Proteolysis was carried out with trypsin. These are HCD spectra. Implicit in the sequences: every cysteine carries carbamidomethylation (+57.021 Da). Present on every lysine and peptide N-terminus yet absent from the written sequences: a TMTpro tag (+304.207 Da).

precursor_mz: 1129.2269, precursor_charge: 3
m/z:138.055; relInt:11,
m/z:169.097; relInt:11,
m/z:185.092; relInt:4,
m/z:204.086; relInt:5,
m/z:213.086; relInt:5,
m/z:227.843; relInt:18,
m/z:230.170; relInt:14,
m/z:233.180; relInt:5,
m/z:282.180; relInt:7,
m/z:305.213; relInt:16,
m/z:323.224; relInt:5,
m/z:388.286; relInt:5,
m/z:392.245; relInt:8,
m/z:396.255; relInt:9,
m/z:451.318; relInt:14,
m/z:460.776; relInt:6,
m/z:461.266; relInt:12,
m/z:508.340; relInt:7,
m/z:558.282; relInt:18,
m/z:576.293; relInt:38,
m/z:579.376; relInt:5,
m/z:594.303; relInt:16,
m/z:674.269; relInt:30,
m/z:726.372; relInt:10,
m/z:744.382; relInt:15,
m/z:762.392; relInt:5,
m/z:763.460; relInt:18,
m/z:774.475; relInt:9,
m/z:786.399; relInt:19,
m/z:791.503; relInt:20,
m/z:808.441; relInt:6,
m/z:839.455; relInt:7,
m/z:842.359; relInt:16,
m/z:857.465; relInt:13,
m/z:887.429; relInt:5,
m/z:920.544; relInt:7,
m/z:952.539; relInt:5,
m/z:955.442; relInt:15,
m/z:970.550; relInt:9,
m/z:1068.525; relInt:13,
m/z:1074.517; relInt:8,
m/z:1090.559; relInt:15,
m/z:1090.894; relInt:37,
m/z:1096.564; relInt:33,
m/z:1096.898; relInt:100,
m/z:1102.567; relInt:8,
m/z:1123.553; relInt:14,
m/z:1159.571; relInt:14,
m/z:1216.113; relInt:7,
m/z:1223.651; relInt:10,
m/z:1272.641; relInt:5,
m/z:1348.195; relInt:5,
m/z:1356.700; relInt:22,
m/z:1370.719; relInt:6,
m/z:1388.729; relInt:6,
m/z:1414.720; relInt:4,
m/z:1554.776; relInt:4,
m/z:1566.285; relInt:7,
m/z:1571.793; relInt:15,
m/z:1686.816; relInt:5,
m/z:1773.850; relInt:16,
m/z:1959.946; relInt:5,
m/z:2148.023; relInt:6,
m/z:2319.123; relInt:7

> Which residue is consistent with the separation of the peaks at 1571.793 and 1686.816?
They sit 115.023 apart, and that matches aspartate (D) (residue mass 115.027).

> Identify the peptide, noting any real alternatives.
SS(+79.97)DPALIGLSTSVSDSNFSSEEPSRK
Certainty: 98%

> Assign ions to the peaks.
precursor-H3PO4^3 13C 1096.90, b3-H3PO4 576.29, precursor-H3PO4^3 1096.56, b3 674.27, y23^2 1356.70, y4 791.50, y11^2 786.40, y13 1773.85, b5 842.36, tag ion 305.21, b6 955.44, b5-H3PO4 744.38, y11 1571.79, y1 451.32, precursor-NH3^3 1123.55, y19^2 1159.57, b6-H3PO4 857.47, b7 1068.53, b2-H3PO4 461.27, int PA 169.10, y8 1223.65, y4^2 396.26, y4-NH3 774.48, b7-H3PO4 970.55, b1 392.25, y17^2 1074.52, int PAL 282.18, y5 920.54, y20^2 1216.11, y5^2 460.78, y17 2148.02, y9 1370.72, y23-NH3^2 1348.20, y13^2 887.43, y15 1959.95, y12 1686.82, int DP 213.09, int PS 185.09, y11-NH3 1554.78

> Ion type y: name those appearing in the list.
y1, y4, y5, y8, y9, y11, y12, y13, y15, y17, y19, y20 and y23.

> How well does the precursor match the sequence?
A theoretical m/z of 1129.2267 puts the error at +0.2 ppm.

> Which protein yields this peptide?
Partitioning defective 3 homolog (PARD3, Q8TEW0), residues 143 to 168.